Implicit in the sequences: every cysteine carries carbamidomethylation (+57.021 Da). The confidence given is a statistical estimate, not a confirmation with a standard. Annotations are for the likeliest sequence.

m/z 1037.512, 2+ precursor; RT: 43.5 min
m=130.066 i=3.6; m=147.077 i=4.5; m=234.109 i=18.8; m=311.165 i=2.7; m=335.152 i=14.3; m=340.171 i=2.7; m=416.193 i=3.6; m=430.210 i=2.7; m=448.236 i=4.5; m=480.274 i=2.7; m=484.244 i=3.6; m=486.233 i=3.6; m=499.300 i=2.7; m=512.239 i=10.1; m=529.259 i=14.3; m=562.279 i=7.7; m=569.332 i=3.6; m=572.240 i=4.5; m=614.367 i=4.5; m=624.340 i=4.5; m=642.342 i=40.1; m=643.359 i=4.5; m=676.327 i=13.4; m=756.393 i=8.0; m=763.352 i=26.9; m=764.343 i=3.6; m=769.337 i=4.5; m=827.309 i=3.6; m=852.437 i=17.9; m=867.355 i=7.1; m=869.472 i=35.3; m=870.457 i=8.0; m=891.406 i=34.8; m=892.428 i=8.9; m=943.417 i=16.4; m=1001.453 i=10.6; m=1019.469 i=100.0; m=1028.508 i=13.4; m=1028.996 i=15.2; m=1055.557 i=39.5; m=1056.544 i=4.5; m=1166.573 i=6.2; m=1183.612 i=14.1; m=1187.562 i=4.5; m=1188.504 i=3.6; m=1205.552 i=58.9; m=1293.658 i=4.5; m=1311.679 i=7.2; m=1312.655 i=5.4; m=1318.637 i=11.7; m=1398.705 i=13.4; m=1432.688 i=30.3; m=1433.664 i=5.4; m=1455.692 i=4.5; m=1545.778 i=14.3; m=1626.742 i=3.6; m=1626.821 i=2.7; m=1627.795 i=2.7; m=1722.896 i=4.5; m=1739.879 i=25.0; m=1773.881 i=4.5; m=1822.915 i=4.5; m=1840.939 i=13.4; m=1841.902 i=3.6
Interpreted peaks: 147.077: y1 +Q, 234.109: y2 +S, 335.152: y3 +T, 448.236: y4 +L, 562.279: y5 +N, 676.327: y7 +GG, 763.352: y8 +S, 891.406: y9 +Q, 1019.469: y10 +Q, 1205.552: y11 +W, 1318.637: y12 +L, 1432.688: y13 +N, 1545.778: y14 +I, 1773.881: y16 +DI, 416.193: b4, 529.259: b5 +I, 642.342: b6 +I, 756.393: b7 +N, 869.472: b8 +L, 1055.557: b9 +W, 1183.612: b10 +Q, 1311.679: b11 +Q, 1398.705: b12 +S, 1455.692: b13 +G, 1626.821: b15 +GN, 1739.879: b16 +L, 1840.939: b17 +T, 1001.453: y10-H2O, 1187.562: y11-H2O, 1188.504: y11-NH3, 512.239: b5-NH3, 624.340: b6-H2O, 852.437: b8-NH3, 1166.573: b10-NH3, 1293.658: b11-H2O, 1722.896: b16-NH3, 1822.915: b17-H2O, 1028.508: p-H2O 2+, 1028.996: p-NH3 2+, 764.343: y8 iso1, 1056.544: b9 iso1
Peptide call: QATDIINLWQQSGGNLTSQ
Confidence: near certain, 98%
Modifications: none
Chemical formula: C88H140N26O32
Calculated monoisotopic mass: 2073.0127 Da
Explained intensity: 86%

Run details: The sample analysed here came from Arabidopsis thaliana. Proteins were proteolysed with trypsin. Spectra from TripleTOF 5600.